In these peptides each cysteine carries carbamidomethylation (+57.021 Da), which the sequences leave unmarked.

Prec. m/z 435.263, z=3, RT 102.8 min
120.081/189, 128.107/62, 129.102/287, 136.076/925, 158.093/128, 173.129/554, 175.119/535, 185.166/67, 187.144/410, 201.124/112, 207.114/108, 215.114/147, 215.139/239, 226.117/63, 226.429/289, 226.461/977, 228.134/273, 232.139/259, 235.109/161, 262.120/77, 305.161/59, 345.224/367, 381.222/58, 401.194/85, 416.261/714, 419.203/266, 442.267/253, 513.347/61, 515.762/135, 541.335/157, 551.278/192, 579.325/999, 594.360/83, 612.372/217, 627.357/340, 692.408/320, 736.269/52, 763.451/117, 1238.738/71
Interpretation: TLVQVAIYALGR - 0.99
Mods: none
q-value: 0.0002
Species: Homo sapiens
Measured neutral mass: 1302.767 Da
Stretches of unproven order: T1-L2, V3-Q4
Matched peaks: 136.076 imm(Y), 158.093 y1-NH3, 175.119 y1, 187.144 a2, 207.114 internal YA-CO, 215.114 y2-NH3, 215.139 b2, 228.134 internal VQ, 232.139 y2, 235.109 internal YA, 345.224 y3, 416.261 y4, 442.267 b4, 541.335 b5, 579.325 y5, 594.360 b6-H2O, 612.372 b6, 692.408 y6, 763.451 y7

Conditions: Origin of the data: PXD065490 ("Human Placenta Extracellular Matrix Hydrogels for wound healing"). This one is from Homo sapiens. Conditions of this sample: material: decellularized placental extracellular matrix. Protease used: trypsin. Instrument | Orbitrap Exploris 480.